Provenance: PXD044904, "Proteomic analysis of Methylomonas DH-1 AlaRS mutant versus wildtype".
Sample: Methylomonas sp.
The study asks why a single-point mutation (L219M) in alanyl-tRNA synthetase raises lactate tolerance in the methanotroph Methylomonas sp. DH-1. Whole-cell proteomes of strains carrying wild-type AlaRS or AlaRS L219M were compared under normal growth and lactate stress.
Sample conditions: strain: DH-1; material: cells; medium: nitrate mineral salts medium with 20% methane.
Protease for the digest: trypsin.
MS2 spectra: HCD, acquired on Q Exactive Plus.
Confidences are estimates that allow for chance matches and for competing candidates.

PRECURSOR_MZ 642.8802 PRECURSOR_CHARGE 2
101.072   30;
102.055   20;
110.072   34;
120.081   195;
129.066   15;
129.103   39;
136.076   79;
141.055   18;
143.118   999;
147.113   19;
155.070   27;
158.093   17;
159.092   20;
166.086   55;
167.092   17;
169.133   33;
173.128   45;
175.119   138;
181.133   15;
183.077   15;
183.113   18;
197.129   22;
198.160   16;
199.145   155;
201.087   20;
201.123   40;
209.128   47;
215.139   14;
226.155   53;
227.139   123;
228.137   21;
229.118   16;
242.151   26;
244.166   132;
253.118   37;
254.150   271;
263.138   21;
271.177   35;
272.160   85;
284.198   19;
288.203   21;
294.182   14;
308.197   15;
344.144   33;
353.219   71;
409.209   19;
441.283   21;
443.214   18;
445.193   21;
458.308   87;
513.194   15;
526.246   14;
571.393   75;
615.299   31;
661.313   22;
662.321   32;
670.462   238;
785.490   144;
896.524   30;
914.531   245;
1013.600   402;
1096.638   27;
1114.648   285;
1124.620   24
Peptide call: [Carbamidomethyl]-ITVEDVIGLIR
Estimated probability: 0.85
Formula: C57H101N15O18
Calculated mass: 1283.7449 Da
Explained intensity: 73%
Bond coverage: 9 of 10
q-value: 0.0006
Ion assignments:
m/z 143.118: a1
m/z 1013.600: y9
m/z 1114.648: y10
m/z 254.150: b2-H2O
m/z 914.531: y8
m/z 670.462: y6
m/z 785.490: y7
m/z 175.119: y1
m/z 244.166: a2
m/z 458.308: y4
m/z 272.160: b2
m/z 571.393: y5
m/z 353.219: b3-H2O
m/z 173.128: int(TV-CO)
m/z 201.123: int(TV)
m/z 271.177: y2-NH3
m/z 344.144: int(VED)
m/z 615.299: b5
m/z 896.524: y8-H2O
m/z 1096.638: y10-H2O
m/z 288.203: y2
m/z 445.193: int(TVED)
m/z 441.283: y4-NH3
m/z 102.055: Imm-E
m/z 284.198: int(IGL)
m/z 443.214: int(VEDV)
m/z 183.113: int(TV-H2O)
m/z 158.093: y1-NH3
m/z 229.118: int(VE)